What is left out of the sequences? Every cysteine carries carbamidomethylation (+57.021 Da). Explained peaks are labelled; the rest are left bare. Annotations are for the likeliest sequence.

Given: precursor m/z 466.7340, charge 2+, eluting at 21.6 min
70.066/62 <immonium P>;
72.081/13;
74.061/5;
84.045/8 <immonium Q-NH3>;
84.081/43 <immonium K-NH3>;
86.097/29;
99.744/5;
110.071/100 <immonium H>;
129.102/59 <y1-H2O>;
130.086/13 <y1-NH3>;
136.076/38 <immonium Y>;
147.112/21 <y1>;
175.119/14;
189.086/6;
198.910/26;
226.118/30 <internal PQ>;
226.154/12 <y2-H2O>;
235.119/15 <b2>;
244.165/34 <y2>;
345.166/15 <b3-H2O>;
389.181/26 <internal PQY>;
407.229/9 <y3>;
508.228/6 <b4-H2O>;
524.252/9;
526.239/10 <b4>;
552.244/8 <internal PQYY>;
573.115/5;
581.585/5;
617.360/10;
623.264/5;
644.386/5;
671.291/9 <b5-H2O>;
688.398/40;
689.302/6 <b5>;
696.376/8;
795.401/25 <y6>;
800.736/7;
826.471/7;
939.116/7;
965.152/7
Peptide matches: {"HPQYYPK": "firm"}
Formula: C45H61N11O11
Explained intensity: 72%
Backbone bonds with an ion: 5 of 6
Protein match: Store-operated calcium entry-associated regulatory factor (A0A3Q0KQE7)
Residues: 59-65
Species: Schistosoma mansoni
Precursor neutral mass: 931.453 Da
Order not shown by the fragments: Q3-Y4

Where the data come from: This one is from Schistosoma mansoni. The sample: material: esophageal fragment of adult worm; time: adult, 45 days after mouse infection. Digest: trypsin. Acquisition was done on Q Exactive HF.